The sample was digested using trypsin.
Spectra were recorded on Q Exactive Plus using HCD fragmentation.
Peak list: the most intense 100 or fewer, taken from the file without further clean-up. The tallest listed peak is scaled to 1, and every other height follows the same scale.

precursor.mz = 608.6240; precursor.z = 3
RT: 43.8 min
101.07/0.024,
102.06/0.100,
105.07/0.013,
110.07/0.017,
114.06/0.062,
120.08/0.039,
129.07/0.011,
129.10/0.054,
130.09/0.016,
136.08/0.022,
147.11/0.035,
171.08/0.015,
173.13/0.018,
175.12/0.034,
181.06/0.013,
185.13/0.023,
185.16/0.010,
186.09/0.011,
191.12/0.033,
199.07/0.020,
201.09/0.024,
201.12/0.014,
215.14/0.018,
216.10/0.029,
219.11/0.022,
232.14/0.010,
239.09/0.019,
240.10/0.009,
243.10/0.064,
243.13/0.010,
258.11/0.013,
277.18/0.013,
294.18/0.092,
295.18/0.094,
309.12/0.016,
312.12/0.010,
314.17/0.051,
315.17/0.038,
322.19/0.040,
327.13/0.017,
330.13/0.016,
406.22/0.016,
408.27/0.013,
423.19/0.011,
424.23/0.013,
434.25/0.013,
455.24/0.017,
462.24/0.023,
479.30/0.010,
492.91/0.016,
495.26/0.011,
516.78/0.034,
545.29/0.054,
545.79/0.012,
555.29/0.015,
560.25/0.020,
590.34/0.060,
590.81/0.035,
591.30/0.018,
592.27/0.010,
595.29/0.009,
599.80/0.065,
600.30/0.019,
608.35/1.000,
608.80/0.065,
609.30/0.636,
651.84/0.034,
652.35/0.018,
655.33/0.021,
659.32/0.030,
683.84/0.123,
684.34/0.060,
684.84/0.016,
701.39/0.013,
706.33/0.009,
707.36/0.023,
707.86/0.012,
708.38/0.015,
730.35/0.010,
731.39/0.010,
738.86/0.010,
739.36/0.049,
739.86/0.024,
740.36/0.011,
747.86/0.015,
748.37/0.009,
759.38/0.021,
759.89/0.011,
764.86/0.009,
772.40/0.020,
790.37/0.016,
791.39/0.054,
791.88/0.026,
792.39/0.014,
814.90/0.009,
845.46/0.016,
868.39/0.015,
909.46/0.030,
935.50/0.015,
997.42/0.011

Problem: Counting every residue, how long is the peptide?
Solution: Number of residues: 16.

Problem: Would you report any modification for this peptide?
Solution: Modified: yes (acetylation on the N-terminus and oxidation on M14).

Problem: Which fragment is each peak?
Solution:
- imm Q, 101.07
- imm E, 102.06
- imm H, 110.07
- b1, 114.06
- y1-H2O, 129.10
- y1-NH3, 130.09
- y1, 147.11
- GEA-H2O internal, 240.10
- b2, 243.10
- GEA internal, 258.11
- b3-H2O, 312.12
- b3, 330.13
- y3, 423.19
- y7++, 455.24
- y9++, 555.29
- y4, 560.25
- y10++, 590.81
- y10++ 13C, 591.30
- y12-CH4SO++, 651.84
- y12-CH4SO++ 13C, 652.35
- y11++, 655.33
- y5, 659.32
- y12++, 683.84
- y12++ 13C, 684.34
- y12++ 13C2, 684.84
- y13-H2O++, 738.86
- y13-NH3++, 739.36
- y13-NH3++ 13C, 739.86
- y13++, 747.86
- y13++ 13C, 748.37
- y14-CH4SO++, 759.38
- y14-CH4SO++ 13C, 759.89
- y6, 772.40
- y14++, 791.39
- y14++ 13C, 791.88
- y14++ 13C2, 792.39
- y7-CH4SO, 845.46
- y7, 909.46

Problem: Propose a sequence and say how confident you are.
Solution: [Acetyl]-AESQGEATVHIVHM[Oxidation]EK - secure

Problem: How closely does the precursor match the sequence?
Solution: m/z (calc) = 608.6246; error = -1.0 ppm.